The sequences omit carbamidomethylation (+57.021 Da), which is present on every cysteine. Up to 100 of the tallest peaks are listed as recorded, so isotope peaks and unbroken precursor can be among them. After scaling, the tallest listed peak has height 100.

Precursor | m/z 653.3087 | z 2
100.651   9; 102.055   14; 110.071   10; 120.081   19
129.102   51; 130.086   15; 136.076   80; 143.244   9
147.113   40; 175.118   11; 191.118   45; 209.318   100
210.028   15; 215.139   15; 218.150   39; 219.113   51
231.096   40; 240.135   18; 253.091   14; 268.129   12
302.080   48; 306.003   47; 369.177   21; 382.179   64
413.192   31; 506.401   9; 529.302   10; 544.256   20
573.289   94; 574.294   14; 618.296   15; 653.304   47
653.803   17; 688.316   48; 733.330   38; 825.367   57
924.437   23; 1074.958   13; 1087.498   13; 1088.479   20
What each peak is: 147.11 -> y1+ | 218.15 -> y2+ | 573.29 -> y5+ | 688.32 -> y6+ | 825.37 -> y7+ | 413.19 -> y7++ | 924.44 -> y8+ | 1087.50 -> y9+ | 544.26 -> y9++ | 219.11 -> b2+ | 382.18 -> b3+ | 618.30 -> b5+ | 733.33 -> b6+ | 1088.48 -> b9+ | 129.10 -> y1-H2O+ | 130.09 -> y1-NH3+ | 191.12 -> a2+ | 253.09 -> internal HD | 102.06 -> Imm-E | 110.07 -> Imm-H | 120.08 -> Imm-F | 136.08 -> Imm-Y | 574.29 -> y5+ isotope
Putative peptide: AFYVHDPEEAK 99%
Error: -0.7 ppm
Cleavages seen: 7 of 10
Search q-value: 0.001
Termini: one end was not made by the enzyme
Stretches of unproven order: A1-F2, P7-E9

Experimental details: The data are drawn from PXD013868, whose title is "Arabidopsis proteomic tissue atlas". Origin (species): Arabidopsis thaliana. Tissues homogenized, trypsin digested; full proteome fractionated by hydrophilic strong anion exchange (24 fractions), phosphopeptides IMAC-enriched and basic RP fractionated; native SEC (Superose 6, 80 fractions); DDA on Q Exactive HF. Sample conditions: strain: Columbia-0; genotype: wild type. Enzyme: trypsin. Acquisition details: instrument Q Exactive HF, fragmentation HCD.